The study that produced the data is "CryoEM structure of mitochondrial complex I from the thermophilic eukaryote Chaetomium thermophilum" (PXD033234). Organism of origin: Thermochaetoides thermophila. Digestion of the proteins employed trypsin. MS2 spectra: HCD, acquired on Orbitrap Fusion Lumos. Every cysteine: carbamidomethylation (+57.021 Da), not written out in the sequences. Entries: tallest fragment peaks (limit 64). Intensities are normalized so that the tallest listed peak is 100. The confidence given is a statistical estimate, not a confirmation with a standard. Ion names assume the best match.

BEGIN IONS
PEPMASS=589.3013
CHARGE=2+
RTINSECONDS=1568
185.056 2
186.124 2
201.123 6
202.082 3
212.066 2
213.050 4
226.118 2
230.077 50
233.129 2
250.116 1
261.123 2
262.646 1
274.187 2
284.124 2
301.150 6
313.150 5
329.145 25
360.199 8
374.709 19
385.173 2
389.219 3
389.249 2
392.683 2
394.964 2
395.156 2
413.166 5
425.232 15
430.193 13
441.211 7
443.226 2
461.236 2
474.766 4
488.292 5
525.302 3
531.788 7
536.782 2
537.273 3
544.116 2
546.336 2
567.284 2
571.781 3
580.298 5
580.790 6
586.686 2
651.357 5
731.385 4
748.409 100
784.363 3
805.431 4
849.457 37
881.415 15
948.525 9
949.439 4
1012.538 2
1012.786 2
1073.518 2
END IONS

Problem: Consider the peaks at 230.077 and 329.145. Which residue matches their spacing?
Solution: Between the peaks lies a gap of 99.068, matching valine (V), for which the residue mass is 99.068.

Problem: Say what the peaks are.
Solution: y3 360.199 | y4 488.292 | y5 651.357 | y6 748.409 | y6(2+) 374.709 | y7 849.457 | y7(2+) 425.232 | y8 948.525 | y8(2+) 474.766 | y9(2+) 531.788 | b2 230.077 | b3 329.145 | b4 430.193 | y6-NH3 731.385 | b2-H2O 212.066 | b2-NH3 213.050 | b4-NH3 413.166 | a2 202.082 | a3 301.150 | precursor-H2O(2+) 580.298 | precursor-NH3(2+) 580.790 | int. KG 186.124 | int. VT 201.123 | int. PY-CO 233.129 | int. PY 261.123 | int. PYK 389.219 | int. VTPY 461.236

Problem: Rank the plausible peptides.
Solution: DNVTPYKGQR
Probability: 99%
Other possibilities: none close

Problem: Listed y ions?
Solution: y3, y4, y5, y6, y7, y8 and y9.